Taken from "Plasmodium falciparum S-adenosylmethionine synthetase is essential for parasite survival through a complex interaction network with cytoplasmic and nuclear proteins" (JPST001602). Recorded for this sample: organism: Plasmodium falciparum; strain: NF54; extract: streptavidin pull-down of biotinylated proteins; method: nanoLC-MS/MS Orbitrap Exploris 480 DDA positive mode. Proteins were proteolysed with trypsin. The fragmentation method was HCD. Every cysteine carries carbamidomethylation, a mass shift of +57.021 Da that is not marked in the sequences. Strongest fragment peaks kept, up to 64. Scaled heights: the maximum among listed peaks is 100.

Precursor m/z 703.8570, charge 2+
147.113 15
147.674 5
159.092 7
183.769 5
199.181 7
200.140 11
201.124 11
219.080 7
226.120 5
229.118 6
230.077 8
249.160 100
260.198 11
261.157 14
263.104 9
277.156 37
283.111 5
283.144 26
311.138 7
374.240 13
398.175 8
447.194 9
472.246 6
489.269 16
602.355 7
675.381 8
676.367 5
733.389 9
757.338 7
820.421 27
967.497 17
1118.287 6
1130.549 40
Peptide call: YIYFSMIDLNK (prob. 99%)
Calculated monoisotopic mass: 1405.6952 Da
Share of listed intensity explained: 79%
Backbone bonds with an ion: 9 of 10
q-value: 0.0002
Precursor neutral mass: 1405.699 Da
Matched peaks:
147.113 → y1
201.124 → ID-CO internal
219.080 → SM internal
229.118 → ID internal
249.160 → a2
261.157 → y2
277.156 → b2
283.144 → YF-CO internal
311.138 → YF internal
374.240 → y3
398.175 → YFS internal
447.194 → SMID internal
472.246 → y4-NH3
489.269 → y4
602.355 → y5
733.389 → y6
820.421 → y7
967.497 → y8
1130.549 → y9